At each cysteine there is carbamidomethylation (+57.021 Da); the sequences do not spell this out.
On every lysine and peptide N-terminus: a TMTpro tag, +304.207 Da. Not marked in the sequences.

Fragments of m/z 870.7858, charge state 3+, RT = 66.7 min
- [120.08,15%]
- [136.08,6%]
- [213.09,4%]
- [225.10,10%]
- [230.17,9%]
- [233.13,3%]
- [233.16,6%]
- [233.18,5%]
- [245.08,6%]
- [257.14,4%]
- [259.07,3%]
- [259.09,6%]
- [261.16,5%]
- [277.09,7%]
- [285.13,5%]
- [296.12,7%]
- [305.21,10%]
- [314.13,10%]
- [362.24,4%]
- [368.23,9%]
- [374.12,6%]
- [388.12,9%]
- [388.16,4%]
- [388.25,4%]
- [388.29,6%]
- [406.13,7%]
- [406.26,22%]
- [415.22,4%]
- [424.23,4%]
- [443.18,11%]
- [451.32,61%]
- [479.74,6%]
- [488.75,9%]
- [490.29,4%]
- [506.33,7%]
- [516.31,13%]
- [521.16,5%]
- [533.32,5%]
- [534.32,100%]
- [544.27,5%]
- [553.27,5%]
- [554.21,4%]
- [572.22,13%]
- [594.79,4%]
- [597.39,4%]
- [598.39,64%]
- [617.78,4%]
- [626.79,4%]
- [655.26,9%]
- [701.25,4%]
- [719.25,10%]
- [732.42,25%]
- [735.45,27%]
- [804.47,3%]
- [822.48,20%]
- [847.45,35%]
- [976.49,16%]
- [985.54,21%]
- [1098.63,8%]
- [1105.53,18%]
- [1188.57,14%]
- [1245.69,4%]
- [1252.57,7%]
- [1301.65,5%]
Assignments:
| m/z | ion |
|---|---|
| 120.08 | immonium F |
| 136.08 | immonium Y |
| 225.10 | SH internal |
| 233.16 | LF-28 internal |
| 245.08 | DE internal |
| 257.14 | HF-28 internal |
| 259.07 | EM[+15.9949]-18 internal |
| 259.09 | EE internal |
| 261.16 | LF internal |
| 277.09 | EM[+15.9949] internal |
| 285.13 | HF internal |
| 296.12 | PTD-18 internal |
| 305.21 | cleaved tag |
| 314.13 | PTD internal |
| 368.23 | y3^2+ |
| 374.12 | DEE internal |
| 388.12 | EEM[+15.9949]-18 internal |
| 388.16 | YSH internal |
| 406.13 | EEM[+15.9949] internal |
| 406.26 | b1 |
| 443.18 | PTDE internal |
| 451.32 | y1 |
| 506.33 | a2 |
| 516.31 | b2-18 |
| 521.16 | DEEM[+15.9949] internal |
| 534.32 | b2 |
| 572.22 | PTDEE internal |
| 598.39 | y2 |
| 719.25 | PTDEEM[+15.9949] internal |
| 732.42 | b4 |
| 735.45 | y3 |
| 804.47 | y4-18 |
| 822.48 | y4 |
| 847.45 | b5 |
| 976.49 | b6 |
| 985.54 | y5 |
| 1098.63 | y6 |
| 1105.53 | b7 |
| 1188.57 | b8-64 |
| 1245.69 | y7 |
| 1252.57 | b8 |
| 1301.65 | b9-64 |
Interpretation: TQPTDEEM[+15.9949]LFIYSHFK
Match confidence: firm
Mods: oxidation on M8; Formula: C107[13C]14H182N22[15N]4O35S; From protein: Acyl-CoA-binding protein (Dbi, P11030); Protein positions: 18-33; Protein's organism: Rattus norvegicus

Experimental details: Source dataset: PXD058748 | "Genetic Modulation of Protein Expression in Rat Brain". Species sampled: Rattus norvegicus. Recorded for this sample: material: whole brain. Digestion protease: trypsin. MS2 spectra: HCD, acquired on Orbitrap Fusion.